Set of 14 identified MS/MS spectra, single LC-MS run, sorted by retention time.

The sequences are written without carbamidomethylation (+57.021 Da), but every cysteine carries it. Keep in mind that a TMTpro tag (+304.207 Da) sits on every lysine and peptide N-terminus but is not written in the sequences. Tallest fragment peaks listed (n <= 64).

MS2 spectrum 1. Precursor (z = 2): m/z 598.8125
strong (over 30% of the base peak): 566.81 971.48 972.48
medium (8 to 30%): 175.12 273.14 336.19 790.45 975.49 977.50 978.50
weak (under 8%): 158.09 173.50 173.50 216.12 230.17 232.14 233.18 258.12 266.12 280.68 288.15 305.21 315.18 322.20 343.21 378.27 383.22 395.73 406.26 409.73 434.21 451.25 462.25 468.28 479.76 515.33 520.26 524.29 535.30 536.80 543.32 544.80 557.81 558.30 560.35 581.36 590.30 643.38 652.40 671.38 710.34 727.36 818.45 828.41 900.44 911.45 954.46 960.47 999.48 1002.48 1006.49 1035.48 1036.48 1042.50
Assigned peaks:
566.81,parent-CH4SO 2+
790.45,a4
175.12,y1
543.32,b2
406.26,b1
671.38,b3
727.36,y6-CH4SO
409.73,b4 2+
232.14,y2
305.21,whole tag
515.33,a2
590.30,parent-NH3 2+
462.25,y4-CH4SO
158.09,y1-NH3
643.38,a3
315.18,y3-CH4SO
378.27,a1
818.45,b4
Ranking:
* THQFM(ox)GR: 0.90

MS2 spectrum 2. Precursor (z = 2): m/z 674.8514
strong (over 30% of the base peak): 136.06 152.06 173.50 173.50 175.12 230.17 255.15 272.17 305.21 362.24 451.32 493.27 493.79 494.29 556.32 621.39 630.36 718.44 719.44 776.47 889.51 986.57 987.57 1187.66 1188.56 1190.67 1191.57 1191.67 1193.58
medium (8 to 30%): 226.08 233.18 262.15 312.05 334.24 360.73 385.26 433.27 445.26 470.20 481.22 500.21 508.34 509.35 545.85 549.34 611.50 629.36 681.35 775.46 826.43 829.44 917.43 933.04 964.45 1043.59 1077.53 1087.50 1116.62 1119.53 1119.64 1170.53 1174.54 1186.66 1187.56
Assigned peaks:
255.15,y2-NH3
272.17,y2
305.21,whole tag
556.32,y5
175.12,y1
433.27,b1
964.45,b6
385.26,y3
1077.53,b7
Ranking:
* QACEGNLPR: 0.90

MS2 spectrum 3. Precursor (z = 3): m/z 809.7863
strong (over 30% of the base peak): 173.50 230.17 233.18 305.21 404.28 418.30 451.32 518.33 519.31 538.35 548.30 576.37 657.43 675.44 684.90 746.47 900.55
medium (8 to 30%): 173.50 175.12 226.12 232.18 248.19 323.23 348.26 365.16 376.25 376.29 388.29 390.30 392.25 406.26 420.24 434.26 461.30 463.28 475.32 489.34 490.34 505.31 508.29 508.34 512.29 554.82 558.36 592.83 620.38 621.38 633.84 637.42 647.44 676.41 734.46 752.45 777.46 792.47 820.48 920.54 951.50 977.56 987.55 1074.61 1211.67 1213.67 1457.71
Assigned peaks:
675.44,b4
404.28,b1
451.32,y1
305.21,whole tag
576.37,b3
519.31,b7 2+
900.55,b6
538.35,y2
657.43,b4-H2O
1074.61,y8
376.29,a1
475.32,b2
637.42,y3
977.56,y7
226.12,int. GPA
752.45,y4
554.82,b8 2+
558.36,b3-H2O
920.54,y6
647.44,a4
Ranking:
* VATVPQHATSGPGPADVSK: 0.99

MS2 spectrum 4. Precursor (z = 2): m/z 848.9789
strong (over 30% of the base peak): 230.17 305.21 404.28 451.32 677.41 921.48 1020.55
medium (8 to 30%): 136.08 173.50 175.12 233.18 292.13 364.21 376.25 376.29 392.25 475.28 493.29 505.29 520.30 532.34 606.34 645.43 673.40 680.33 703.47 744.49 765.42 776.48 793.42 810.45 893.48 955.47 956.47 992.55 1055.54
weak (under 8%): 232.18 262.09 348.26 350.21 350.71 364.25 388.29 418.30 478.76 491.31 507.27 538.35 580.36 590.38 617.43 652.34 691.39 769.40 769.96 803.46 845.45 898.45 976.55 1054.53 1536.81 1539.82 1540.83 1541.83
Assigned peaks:
677.41,y3
921.48,b5
1020.55,b6
451.32,y1
305.21,whole tag
392.25,b1
793.42,b4
680.33,b3
776.48,y4
520.30,b2
893.48,a5
765.42,a4
992.55,a6
652.34,a3
364.25,a1
580.36,y2
Ranking:
* SQCLQVPEK: 0.99

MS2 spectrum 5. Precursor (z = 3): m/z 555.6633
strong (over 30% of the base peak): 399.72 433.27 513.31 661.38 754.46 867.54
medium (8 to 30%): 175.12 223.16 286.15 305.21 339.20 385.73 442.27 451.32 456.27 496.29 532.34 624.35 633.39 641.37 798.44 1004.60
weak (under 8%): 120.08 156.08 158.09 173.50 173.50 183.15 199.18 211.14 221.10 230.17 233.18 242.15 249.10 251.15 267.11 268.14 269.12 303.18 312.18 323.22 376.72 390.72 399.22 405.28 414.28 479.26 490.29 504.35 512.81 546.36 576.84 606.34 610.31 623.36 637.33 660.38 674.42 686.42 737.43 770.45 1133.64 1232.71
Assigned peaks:
399.72,b4 2+
661.38,b3
754.46,y6
513.31,y4
433.27,b1
867.54,y7
532.34,b2
641.37,y5
175.12,y1
496.29,y4-NH3
798.44,b4
456.27,b5 2+
624.35,y5-NH3
1004.60,y8
223.16,int. HI-CO
339.20,int. IQP
633.39,a3
286.15,y2-NH3
305.21,whole tag
242.15,int. IQ
267.11,int. EH
405.28,a1
1133.64,y9
504.35,a2
770.45,a4
251.15,int. HI
512.81,b6 2+
390.72,b4-H2O 2+
249.10,int. EH-H2O
183.15,int. PL-CO
303.18,y2
1232.71,y10
479.26,int. VEHI
576.84,b7 2+
158.09,y1-NH3
211.14,int. PL
737.43,y6-NH3
Ranking:
* QVEHIIQPLQR: 0.99

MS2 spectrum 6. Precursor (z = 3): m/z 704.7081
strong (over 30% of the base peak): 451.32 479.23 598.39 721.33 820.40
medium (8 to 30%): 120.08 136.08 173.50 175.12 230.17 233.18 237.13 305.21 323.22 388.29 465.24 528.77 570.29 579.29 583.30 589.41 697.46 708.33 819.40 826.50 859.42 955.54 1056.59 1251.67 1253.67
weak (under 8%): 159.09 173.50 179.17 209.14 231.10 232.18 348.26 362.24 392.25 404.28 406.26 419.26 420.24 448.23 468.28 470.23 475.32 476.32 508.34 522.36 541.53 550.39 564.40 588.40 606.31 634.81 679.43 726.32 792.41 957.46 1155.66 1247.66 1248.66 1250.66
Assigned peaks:
820.40,b5
721.33,b4
451.32,y1
479.23,b6 2+
598.39,y2
305.21,whole tag
237.13,int. VH
528.77,b7 2+
697.46,y3
1056.59,y6
579.29,b8 2+
826.50,y4
708.33,b10 2+
955.54,y5
570.29,b8-H2O 2+
120.08,imm. F
362.24,b1
209.14,int. VH-CO
634.81,b9-H2O 2+
606.31,b3
1155.66,y7
792.41,a5
957.46,b6
470.23,b6-H2O 2+
231.10,int. TE
Ranking:
* GEDDVHVTEEVFK: 0.99

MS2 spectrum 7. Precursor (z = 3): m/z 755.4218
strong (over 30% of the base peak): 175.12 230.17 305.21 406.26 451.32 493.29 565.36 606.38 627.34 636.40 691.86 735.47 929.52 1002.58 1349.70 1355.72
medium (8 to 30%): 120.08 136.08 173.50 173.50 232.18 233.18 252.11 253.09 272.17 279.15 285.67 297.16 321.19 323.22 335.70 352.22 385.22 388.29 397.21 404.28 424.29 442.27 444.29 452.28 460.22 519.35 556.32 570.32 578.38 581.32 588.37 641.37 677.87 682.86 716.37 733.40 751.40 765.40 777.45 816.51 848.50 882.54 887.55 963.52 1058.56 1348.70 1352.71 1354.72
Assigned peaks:
606.38,b3
636.40,y3
451.32,y1
1002.58,b7
691.86,b10 2+
627.34,b9 2+
305.21,whole tag
493.29,b2
565.36,y2
735.47,y4
406.26,b1
882.54,y5
578.38,a3
570.32,b8 2+
588.37,b3-H2O
120.08,imm. F
252.11,int. HN
765.40,b11 2+
816.51,b5
397.21,int. PIAD
887.55,b6
253.09,int. DH
682.86,b10-H2O 2+
Ranking:
* TSIPIADHNEFVANK: 0.99

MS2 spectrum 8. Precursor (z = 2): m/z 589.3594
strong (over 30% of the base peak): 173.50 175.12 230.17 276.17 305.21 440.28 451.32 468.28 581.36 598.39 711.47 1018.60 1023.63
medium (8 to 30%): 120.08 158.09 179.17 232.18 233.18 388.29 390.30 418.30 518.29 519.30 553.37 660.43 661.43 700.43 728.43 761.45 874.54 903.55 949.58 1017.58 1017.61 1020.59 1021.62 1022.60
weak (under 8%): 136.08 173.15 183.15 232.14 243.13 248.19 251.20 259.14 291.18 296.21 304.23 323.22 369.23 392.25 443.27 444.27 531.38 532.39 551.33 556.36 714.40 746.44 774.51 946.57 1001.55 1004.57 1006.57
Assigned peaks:
276.17,y2
305.21,whole tag
175.12,y1
418.30,b1
660.43,b3
390.30,a1
518.29,y4
158.09,y1-NH3
531.38,b2
259.14,y2-NH3
Ranking:
* LLELETR: 0.90

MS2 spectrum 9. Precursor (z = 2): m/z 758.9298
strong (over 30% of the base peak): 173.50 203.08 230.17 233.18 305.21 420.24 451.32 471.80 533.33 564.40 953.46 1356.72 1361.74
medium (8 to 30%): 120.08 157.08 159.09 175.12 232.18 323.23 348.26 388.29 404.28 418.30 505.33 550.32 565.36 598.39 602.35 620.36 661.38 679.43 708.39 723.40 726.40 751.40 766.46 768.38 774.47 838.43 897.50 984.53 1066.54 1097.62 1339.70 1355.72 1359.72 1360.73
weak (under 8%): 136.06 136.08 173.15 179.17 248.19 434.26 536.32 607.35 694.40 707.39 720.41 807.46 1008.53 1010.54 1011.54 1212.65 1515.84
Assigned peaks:
451.32,y1
420.24,b1
564.40,y2
953.46,b6
533.33,b2
305.21,whole tag
751.40,b4
620.36,b3
766.46,y4
984.53,y6
1097.62,y7
1066.54,b7
897.50,y5
679.43,y3
838.43,b5
505.33,a2
602.35,b3-H2O
723.40,a4
Ranking:
* DISMSDLK: 0.99

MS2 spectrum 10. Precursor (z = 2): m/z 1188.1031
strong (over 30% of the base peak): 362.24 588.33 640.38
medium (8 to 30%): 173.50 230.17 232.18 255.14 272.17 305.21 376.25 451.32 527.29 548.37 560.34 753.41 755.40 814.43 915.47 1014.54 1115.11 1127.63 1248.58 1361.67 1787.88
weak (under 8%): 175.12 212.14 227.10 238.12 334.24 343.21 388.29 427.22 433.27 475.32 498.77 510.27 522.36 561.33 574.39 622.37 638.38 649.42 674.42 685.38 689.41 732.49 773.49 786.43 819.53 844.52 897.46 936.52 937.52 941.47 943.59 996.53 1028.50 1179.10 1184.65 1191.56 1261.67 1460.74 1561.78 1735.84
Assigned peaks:
640.38,y6
588.33,b3
362.24,b1
527.29,y5
305.21,whole tag
1248.58,y12
1787.88,y17
560.34,a3
255.14,y2-NH3
1361.67,y13
814.43,b5
1014.54,b7
1127.63,b8
915.47,b6
272.17,y2
755.40,y7
510.27,y5-NH3
1028.50,y10
343.21,y3
227.10,int. PE
1561.78,y15
1460.74,y14
941.47,y9
1179.10,parent-H2O 2+
175.12,y1
1184.65,b9
897.46,b6-H2O
1191.56,y11
334.24,a1
685.38,b4
996.53,b7-H2O
622.37,y6-H2O
786.43,a5
427.22,int. PETV
1735.84,b14
Ranking:
* GPEPETVIGYSGEDLPSAPR: 0.99

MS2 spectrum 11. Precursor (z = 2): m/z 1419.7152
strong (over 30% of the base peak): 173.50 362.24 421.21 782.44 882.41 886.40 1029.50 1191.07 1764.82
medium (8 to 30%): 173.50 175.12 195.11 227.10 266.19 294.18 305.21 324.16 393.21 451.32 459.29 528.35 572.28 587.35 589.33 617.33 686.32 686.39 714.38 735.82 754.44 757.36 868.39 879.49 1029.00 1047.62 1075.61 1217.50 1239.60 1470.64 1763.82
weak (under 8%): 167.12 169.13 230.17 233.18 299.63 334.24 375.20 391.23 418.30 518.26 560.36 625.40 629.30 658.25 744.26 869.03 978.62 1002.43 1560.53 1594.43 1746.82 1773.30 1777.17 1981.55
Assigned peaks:
362.24,b1
782.44,b5
421.21,int. PPPE
886.40,y10
882.41,y19 2+
754.44,a5
1075.61,b8
324.16,int. PPE
1470.64,y16
305.21,whole tag
294.18,int. PPV
757.36,y9
175.12,y1
617.33,int. PPEPPV
1047.62,a8
459.29,b2
528.35,a3
1217.50,y13
1763.82,y19
1029.00,y22 2+
195.11,int. PP
686.32,y8
587.35,int. PPVPPV
879.49,b6
735.82,y16 2+
572.28,y6
227.10,int. PE
868.39,y10-H2O
334.24,a1
629.30,y7
167.12,int. PP-CO
391.23,int. PPVP
518.26,int. PPPEP
Ranking:
* GPPPEPPVPPVPGVSEDEAGGPGGADR: 0.99

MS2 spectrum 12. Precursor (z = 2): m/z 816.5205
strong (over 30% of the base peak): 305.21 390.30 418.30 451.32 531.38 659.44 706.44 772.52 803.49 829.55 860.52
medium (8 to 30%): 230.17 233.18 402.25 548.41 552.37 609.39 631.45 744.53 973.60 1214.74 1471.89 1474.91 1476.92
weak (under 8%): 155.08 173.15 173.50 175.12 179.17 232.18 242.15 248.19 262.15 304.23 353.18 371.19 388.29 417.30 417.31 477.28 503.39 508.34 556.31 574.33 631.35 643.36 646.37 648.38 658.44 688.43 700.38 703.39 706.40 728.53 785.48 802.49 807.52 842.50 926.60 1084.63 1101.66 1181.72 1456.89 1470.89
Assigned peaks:
418.30,b1
803.49,y5
659.44,b3
860.52,y6
531.38,b2
390.30,a1
706.44,y4
305.21,whole tag
829.55,b5
772.52,b4
451.32,y1
973.60,y7
631.45,a3
609.39,y3
552.37,y2
1214.74,y9
744.53,a4
402.25,y5 2+
1084.63,y8-NH3
1101.66,y8
785.48,y5-H2O
242.15,int. LQ
842.50,y6-H2O
503.39,a2
155.08,int. GP
926.60,b6
688.43,y4-H2O
807.52,parent-H2O 2+
1181.72,b9
353.18,int. PPGT
Ranking:
* ILQLGPPGTK: 0.99

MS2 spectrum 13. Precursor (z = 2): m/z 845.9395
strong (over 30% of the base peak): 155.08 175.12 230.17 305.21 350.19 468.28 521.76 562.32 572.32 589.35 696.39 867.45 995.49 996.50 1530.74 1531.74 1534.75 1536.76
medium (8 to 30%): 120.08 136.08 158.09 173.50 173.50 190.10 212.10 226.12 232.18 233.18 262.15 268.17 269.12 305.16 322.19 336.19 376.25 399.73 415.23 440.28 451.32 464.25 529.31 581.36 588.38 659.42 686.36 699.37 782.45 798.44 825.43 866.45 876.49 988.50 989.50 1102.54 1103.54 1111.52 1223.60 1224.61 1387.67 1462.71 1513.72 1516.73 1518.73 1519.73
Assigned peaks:
589.35,y5
995.49,y8
468.28,b1
175.12,y1
305.21,whole tag
696.39,b3
572.32,y5-NH3
440.28,a1
825.43,b4
136.08,imm. Y
866.45,y7
305.16,y2-NH3
268.17,int. PGI
686.36,y6-NH3
322.19,y2
1102.54,b6
989.50,b5 isotope
988.50,b5
158.09,y1-NH3
120.08,imm. F
269.12,int. NPG
581.36,b2
415.23,int. PGIF
1223.60,y10
Ranking:
* YLDEYNPGIFR: 0.99

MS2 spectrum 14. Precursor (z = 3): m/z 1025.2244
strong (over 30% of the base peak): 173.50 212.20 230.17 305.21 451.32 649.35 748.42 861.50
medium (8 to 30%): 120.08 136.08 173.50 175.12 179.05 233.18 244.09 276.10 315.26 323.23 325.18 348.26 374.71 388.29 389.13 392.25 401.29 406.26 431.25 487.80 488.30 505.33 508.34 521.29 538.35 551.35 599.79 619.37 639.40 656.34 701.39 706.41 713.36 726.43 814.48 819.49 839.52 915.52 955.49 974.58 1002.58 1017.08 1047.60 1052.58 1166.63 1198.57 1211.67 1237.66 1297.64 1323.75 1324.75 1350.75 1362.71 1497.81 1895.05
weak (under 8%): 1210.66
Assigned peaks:
861.50,b5
748.42,b4
649.35,b3
305.21,whole tag
120.08,imm. F
915.52,y8
1237.66,y11
175.12,y1
521.29,b2
1166.63,y10
974.58,b6
1052.58,y9
701.39,y6
1362.71,b10
401.29,y3
389.13,int. SDGE
814.48,y7
1350.75,y12
1497.81,y13
406.26,b1
Ranking:
* TDQVLLSDGEITFLANHTLNGEILR: 0.99

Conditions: The sample was sourced from Rattus norvegicus. The peptides come from proteins digested with trypsin. Data were collected with HCD fragmentation on Orbitrap Fusion.